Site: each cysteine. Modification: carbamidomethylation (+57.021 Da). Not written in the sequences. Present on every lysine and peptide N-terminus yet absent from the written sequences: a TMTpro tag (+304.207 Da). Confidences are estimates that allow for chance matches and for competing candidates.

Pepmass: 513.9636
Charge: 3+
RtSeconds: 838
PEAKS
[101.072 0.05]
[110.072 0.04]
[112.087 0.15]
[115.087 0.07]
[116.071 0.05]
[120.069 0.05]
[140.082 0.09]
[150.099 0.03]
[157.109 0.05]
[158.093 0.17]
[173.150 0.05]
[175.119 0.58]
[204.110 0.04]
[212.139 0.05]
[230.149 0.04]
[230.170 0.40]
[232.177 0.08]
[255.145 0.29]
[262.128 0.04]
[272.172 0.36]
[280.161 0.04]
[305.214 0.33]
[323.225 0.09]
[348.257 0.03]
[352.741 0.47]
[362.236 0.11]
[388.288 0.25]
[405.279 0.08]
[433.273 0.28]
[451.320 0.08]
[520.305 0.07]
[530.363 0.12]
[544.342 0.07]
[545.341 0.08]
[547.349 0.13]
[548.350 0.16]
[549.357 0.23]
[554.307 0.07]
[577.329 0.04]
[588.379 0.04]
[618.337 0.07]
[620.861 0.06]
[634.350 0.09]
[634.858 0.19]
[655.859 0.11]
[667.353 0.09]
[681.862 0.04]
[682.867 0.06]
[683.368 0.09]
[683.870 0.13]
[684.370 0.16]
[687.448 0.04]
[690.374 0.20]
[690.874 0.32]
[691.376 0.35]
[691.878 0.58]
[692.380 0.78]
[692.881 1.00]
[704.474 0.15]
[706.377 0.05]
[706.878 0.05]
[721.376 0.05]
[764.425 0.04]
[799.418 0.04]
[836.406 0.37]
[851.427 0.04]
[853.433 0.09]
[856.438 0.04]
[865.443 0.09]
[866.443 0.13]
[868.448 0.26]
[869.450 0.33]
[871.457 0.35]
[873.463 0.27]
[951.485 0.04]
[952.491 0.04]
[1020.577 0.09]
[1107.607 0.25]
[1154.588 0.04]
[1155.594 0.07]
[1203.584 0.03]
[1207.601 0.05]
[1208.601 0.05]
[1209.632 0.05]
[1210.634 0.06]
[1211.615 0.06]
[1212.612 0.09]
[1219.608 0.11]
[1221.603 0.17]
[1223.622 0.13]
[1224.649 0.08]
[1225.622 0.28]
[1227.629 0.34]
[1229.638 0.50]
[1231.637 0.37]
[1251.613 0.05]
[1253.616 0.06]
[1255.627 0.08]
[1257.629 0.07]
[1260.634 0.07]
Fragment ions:
m/z 101.072: immonium Q
m/z 112.087: immonium R-NH3
m/z 157.109: y(1)-H2O
m/z 158.093: y(1)-NH3
m/z 175.119: y(1)
m/z 255.145: y(2)-NH3
m/z 272.172: y(2)
m/z 305.214: intact tag
m/z 352.741: y(3)++
m/z 405.279: a(1)
m/z 433.273: b(1)
m/z 520.305: b(2)
m/z 554.307: y(8)++
m/z 577.329: b(3)
m/z 634.350: b(4)
m/z 634.858: b(7)++
m/z 687.448: y(3)-NH3
m/z 704.474: y(3)
m/z 721.376: b(5)
m/z 836.406: b(6)
m/z 1020.577: y(7)
m/z 1107.607: y(8)
Best hit: QSGGSDKPR
P(correct): 0.99
PTMs: only the fixed ones
Theoretical neutral mass: 1538.8662 Da
Precursor error: +1.8 ppm
Share of listed intensity explained: 27%
Bonds covered: 8 of 8
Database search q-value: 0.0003

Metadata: Taxonomy: Arabidopsis thaliana. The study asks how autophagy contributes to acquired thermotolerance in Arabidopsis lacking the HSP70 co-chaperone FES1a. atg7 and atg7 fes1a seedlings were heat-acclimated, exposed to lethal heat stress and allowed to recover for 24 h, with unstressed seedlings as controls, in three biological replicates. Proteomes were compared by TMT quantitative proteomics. Recorded for this sample: material: seedlings; medium: MS solid medium. Digestion: trypsin. Tandem mass spectra were obtained on Q Exactive HF by means of HCD fragmentation.